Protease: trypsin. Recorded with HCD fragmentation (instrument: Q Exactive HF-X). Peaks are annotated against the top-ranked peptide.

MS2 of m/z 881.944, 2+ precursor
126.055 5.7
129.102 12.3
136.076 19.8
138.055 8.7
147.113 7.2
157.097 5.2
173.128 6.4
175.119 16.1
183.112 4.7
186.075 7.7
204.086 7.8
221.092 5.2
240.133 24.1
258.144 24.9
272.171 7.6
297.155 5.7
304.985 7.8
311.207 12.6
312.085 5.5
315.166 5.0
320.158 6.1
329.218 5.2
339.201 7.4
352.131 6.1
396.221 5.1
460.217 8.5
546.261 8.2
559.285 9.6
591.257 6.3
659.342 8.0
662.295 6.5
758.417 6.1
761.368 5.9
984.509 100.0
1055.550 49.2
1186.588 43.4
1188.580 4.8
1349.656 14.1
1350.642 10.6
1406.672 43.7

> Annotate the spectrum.
175.12 y1
546.26 y4
659.34 y5
758.42 y6
984.51 y8
1055.55 y9
1186.59 y10
1349.66 y11
1406.67 y12
157.10 b2
258.14 b3
240.13 b3-H2O
339.20 b4-H2O
396.22 b5-H2O
559.29 b6-H2O
761.37 b8-H2O
129.10 a2
221.09 GY internal
315.17 GTVG internal
320.16 VGY internal
352.13 GYM internal
136.08 immonium Y

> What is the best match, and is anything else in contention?
VGTVGYMAPEVIQNER 99%

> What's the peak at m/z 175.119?
You are looking at y1 at m/z 175.119, which corresponds to the last residue (R), charge 1+.

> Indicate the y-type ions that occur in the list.
y1, y4, y5, y6, y8, y9, y10, y11 and y12.